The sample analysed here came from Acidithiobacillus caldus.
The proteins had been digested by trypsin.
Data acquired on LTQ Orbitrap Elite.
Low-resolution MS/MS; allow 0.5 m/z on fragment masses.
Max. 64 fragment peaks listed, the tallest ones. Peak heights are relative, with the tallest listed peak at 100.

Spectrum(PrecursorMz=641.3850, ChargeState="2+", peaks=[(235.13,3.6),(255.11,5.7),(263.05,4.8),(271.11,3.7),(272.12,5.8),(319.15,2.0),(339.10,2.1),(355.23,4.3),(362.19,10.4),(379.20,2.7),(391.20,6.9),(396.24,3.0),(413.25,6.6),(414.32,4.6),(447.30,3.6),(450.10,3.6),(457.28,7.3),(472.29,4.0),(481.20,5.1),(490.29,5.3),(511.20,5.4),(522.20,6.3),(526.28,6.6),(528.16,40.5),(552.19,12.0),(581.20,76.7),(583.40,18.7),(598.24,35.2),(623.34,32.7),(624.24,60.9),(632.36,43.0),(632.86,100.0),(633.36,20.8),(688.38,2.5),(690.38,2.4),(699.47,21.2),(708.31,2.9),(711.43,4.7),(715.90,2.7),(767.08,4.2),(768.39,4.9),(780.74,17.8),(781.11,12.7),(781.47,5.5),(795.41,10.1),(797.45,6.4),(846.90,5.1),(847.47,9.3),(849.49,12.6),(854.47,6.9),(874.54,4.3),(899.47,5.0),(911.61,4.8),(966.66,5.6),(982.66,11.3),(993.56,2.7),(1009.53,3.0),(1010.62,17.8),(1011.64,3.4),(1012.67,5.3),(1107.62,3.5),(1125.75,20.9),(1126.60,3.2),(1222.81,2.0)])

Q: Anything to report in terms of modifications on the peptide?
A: None to report.

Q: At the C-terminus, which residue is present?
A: Arginine [R].

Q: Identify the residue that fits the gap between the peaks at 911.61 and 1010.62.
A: Observed difference: 99.01. Matching residue: valine (V). Residue mass: 99.07.

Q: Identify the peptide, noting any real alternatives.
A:
1. RLLAEAGVTVPR - 99%

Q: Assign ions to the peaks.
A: y2-NH3 = 255.11 | y2 = 272.12 | a3 = 355.23 | y4 = 472.29 | b5 = 583.40 | p-H2O^2 = 632.36 | y7 = 699.47 | b7 = 711.43 | y9 = 899.47 | b9 = 911.61 | a10 = 982.66 | b10-NH3 = 993.56 | b10 = 1010.62 | b10 iso1 = 1011.64 | y10 = 1012.67 | y11 = 1125.75 | y11 iso1 = 1126.60

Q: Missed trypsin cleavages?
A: The peptide has 1, after R1.

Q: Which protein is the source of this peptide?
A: Succinate--CoA ligase [ADP-forming] subunit beta (sucC, A0A1E7YJI8), residues 10 to 21.